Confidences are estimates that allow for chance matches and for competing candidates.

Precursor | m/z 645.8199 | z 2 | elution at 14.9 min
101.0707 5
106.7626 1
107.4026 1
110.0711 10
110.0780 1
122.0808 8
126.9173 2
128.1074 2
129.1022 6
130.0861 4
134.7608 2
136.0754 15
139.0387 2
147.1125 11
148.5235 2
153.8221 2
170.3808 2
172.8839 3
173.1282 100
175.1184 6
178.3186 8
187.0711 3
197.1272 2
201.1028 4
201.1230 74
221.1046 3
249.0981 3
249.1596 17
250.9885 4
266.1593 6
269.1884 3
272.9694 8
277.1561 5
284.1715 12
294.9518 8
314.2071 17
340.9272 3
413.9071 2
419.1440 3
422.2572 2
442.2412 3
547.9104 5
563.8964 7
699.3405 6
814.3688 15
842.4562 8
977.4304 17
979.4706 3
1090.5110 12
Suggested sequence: SILYDEQSAHK
Conf.: 99%
Next best: none in contention
Mods: none
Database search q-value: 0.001
Protein match: Proteasome subunit alpha type-2 (psma2, P24495)
Protein's organism: Xenopus laevis
Precursor neutral mass: 1289.625 Da
Order taken from the database: S1-I2, E6-Q7, S8-A9
Matched peaks:
  101.0707 imm. Q
  110.0711 imm. H
  129.1022 y1-H2O
  130.0861 y1-NH3
  136.0754 imm. Y
  147.1125 y1
  173.1282 a2
  201.1230 b2
  249.1596 LY-CO internal
  266.1593 y2-H2O
  277.1561 LY internal
  284.1715 y2
  314.2071 b3
  442.2412 y4
  699.3405 y6
  814.3688 y7
  977.4304 y8
  1090.5110 y9

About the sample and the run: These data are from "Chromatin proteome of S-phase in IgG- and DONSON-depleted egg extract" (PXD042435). Sample organism: Xenopus laevis. Conditions of this sample: material: egg extract replicating chromatin; fraction: band 10. Cleavage enzyme: trypsin. Spectra were acquired on Orbitrap Fusion Lumos.